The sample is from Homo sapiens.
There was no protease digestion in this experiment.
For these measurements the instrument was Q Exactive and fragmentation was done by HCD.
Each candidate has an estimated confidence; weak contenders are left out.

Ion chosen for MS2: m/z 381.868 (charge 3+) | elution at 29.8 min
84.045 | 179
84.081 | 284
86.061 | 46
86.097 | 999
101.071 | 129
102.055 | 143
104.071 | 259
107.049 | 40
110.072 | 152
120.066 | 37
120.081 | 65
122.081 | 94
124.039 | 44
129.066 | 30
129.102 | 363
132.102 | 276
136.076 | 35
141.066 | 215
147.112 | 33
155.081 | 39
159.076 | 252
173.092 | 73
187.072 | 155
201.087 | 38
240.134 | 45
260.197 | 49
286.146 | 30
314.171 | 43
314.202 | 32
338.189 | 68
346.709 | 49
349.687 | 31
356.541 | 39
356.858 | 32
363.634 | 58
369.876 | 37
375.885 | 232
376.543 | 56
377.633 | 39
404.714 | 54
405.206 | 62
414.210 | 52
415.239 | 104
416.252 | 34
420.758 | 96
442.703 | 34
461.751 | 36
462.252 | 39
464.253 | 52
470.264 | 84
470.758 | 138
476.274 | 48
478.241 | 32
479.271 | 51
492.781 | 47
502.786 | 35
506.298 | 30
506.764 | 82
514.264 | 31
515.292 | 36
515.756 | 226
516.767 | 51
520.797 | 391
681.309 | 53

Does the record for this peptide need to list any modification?
No modifications to list.

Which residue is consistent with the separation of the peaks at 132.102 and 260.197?
Delta = 128.095; match: lysine (K) (residue mass 128.095).

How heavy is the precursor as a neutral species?
Using (m/z − 1.00728) × 3, the mass is 1142.582 Da.

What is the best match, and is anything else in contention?
GEQHRFEKL, almost certain, 98%

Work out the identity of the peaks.
- 86.10: imm(L/I)
- 84.08: imm(K-NH3)
- 132.10: y1
- 159.08: a2
- 84.05: imm(E-H2O)
- 187.07: b2
- 110.07: imm(H)
- 102.06: imm(E)
- 470.76: y7-NH3²⁺
- 101.07: imm(Q)
- 415.24: y6²⁺
- 470.26: y7-H2O²⁺
- 120.08: imm(F)
- 479.27: y7²⁺
- 346.71: y5²⁺
- 260.20: y2
- 442.70: b7²⁺